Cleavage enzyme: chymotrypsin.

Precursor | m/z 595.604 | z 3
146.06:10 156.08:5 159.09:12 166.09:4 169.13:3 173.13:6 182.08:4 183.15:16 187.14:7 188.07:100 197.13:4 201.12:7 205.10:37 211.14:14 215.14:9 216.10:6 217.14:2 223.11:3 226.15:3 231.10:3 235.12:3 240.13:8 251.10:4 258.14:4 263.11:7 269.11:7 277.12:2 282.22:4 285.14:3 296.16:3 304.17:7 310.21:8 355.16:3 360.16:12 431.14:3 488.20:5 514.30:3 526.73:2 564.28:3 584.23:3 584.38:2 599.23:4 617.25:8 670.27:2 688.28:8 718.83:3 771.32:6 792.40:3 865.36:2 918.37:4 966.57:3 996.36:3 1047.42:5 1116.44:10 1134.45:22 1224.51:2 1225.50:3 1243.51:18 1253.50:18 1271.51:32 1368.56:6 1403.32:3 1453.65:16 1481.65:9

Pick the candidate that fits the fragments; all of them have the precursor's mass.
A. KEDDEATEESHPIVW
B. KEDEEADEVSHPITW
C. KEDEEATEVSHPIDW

The answer is KEDDEATEESHPIVW, option A. Matches among the b and y ions: 13 for A, 2 for B and 2 for C.

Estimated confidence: high, 99%
Interpreted peaks: y1 = 205.10, b11 = 1271.51, b10 = 1134.45, b11-H2O = 1253.50, a11 = 1243.51, a13 = 1453.65, immonium W = 159.09, b10-H2O = 1116.44, b13 = 1481.65, int. PIV = 310.21, b6 = 688.28, b2-H2O = 240.13, b5 = 617.25, y2 = 304.17, b12 = 1368.56, b7-H2O = 771.32, b4 = 488.20, b9 = 1047.42, b8 = 918.37, b5-H2O = 599.23, b2 = 258.14, y4 = 514.30, b3-H2O = 355.16, int. DDEA = 431.14, b6-H2O = 670.27